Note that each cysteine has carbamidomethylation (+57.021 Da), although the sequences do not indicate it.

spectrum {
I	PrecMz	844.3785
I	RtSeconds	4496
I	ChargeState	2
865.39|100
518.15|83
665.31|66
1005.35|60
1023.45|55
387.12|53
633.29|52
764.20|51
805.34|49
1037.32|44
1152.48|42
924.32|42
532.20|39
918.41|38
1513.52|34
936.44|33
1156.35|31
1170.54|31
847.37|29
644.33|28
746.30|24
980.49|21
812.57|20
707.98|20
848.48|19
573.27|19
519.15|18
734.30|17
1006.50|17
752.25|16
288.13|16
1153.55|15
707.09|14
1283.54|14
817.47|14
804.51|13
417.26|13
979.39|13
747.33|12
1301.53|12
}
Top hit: [Formyl]-QVMMFSATMTDELR (very likely, 90%)
Mods: formylation on the N-terminus; Monoisotopic mass: 1686.7415 Da; Precursor mass error: +0.5 ppm; Share of listed intensity explained: 75%; Bonds covered: 11 of 13; From protein: RNA helicase (TCDM_04204, V5B1V6); Taxon: Trypanosoma cruzi; Neutral mass: 1686.742 Da; Residues the ladder does not order: Q1-M3
Interpreted peaks:
288.13	y2
417.26	y3
532.20	y4
633.29	y5
764.20	y6
865.39	y7
936.44	y8
1023.45	y9
1170.54	y10
1301.53	y11
387.12	b3
518.15	b4
665.31	b5
752.25	b6
924.32	b8
1156.35	b10
1513.52	b13
746.30	y6-H2O
847.37	y7-H2O
1283.54	y11-H2O
707.98	y12-H2O++
734.30	b6-H2O
805.34	b7-H2O
1037.32	b9-H2O
519.15	b4 iso1
848.48	y7-H2O iso1

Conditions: The sample material stems from Trypanosoma cruzi Dm28c. Conditions of this sample: strain: Dm28c; treatment: pull-down bait TcSub2. The peptides result from digestion with trypsin. The instrument was LTQ Orbitrap XL ETD. Fragment m/z values are accurate only to about 0.5.